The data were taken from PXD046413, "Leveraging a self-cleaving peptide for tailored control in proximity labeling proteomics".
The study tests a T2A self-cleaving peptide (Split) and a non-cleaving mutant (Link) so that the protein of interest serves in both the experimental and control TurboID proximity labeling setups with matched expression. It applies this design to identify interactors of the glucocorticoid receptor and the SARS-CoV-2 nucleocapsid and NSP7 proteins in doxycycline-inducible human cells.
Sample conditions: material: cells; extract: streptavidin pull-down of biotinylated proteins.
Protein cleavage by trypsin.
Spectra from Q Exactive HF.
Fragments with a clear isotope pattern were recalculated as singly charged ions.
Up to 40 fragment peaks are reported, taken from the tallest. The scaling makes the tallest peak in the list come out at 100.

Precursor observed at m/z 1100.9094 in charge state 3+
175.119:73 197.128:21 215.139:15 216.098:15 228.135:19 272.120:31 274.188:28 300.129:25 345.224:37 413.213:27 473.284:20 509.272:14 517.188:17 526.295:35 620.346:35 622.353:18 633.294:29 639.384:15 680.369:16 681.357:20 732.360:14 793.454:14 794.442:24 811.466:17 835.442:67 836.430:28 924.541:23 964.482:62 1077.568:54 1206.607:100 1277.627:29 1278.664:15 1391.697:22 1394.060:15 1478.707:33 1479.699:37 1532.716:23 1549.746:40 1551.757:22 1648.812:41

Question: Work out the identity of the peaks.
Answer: 175.119: y1 | 274.188: y2 | 345.224: y3 | 473.284: y4 | 620.346: y5 | 835.442: y7 | 964.482: y8 | 1077.568: y9 | 1206.607: y10 | 1277.627: y11 | 1391.697: y12 | 1478.707: y13 | 1549.746: y14 | 1648.812: y15 | 526.295: b5 | 639.384: b6 | 811.466: b8 | 924.541: b9 | 1532.716: y14-NH3 | 509.272: b5-NH3 | 622.353: b6-NH3 | 793.454: b8-H2O | 794.442: b8-NH3 | 197.128: int. IT-H2O | 215.139: int. IT | 216.098: int. SQ | 228.135: int. IN | 300.129: int. NNA | 413.213: int. INNA | 1479.699: y13 iso1

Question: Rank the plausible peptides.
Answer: LINNAITALLSQEGDVVASNAELESQFQAVR
Probability: 0.99
Also possible: n/a

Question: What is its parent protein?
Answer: DnaJ homolog subfamily C member 13 (DNAJC13, O75165), residues 403 to 433.

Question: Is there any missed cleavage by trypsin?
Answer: No, none.

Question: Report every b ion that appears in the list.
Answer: b5, b6, b8 and b9.